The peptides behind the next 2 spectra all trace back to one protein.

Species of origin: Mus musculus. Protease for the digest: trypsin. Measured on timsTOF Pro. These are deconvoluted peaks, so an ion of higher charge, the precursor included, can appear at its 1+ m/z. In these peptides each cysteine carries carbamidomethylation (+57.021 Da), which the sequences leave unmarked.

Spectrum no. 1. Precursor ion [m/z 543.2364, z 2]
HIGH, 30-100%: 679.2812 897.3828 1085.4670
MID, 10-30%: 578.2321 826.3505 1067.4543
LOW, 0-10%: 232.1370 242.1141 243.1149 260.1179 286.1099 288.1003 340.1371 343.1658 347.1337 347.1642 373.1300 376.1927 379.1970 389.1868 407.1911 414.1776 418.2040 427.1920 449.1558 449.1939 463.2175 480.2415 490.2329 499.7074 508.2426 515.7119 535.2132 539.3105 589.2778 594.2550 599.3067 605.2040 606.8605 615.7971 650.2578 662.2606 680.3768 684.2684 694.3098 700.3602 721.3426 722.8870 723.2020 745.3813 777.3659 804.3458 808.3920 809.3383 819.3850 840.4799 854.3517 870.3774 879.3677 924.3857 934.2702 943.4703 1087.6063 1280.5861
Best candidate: STAFTCAN(deam)GR
Confidence in the match: 0.98
What each peak is:
  232.1370 y2
  242.1141 b3-H2O
  347.1642 y3
  379.1970 a4
  389.1868 b4-H2O
  407.1911 b4
  418.2040 y4
  449.1939 y8²⁺
  480.2415 a5
  490.2329 b5-H2O
  508.2426 b5
  578.2321 y5
  650.2578 b6-H2O
  662.2606 y6-NH3
  679.2812 y6
  826.3505 y7
  879.3677 y8-H2O
  897.3828 y8
  1085.4670 precursor

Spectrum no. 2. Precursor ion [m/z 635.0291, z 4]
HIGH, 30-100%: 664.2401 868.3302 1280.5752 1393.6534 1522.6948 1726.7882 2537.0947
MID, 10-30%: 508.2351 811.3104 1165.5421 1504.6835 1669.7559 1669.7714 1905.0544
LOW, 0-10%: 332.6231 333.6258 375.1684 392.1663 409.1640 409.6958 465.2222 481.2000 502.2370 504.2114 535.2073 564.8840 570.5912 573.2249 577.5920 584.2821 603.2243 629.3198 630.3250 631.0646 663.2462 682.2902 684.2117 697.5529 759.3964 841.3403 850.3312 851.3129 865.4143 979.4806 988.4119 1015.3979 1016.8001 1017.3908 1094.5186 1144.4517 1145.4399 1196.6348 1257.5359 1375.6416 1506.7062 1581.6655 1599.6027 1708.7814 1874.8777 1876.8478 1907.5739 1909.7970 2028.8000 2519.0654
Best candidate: CK(hib)CEFGFELDADEHHCVAVK
Confidence in the match: 0.90
What each peak is:
  332.6231 b4²⁺
  375.1684 b2
  465.2222 y12³⁺
  504.2114 internal K(hib)CE
  508.2351 y13³⁺
  535.2073 b3
  664.2401 b4
  811.3104 b5
  850.3312 b6-H2O
  851.3129 b6-NH3
  868.3302 b6
  979.4806 y8
  1015.3979 b7
  1094.5186 y9
  1144.4517 b8
  1165.5421 y10
  1257.5359 b9
  1280.5752 y11
  1375.6416 y12-H2O
  1393.6534 y12
  1504.6835 y13-H2O
  1522.6948 y13
  1669.7714 y14
  1708.7814 y15-H2O
  1726.7882 y15
  2537.0947 precursor

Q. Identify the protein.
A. Low-density lipoprotein receptor-related protein 2 (Lrp2, A2ARV4).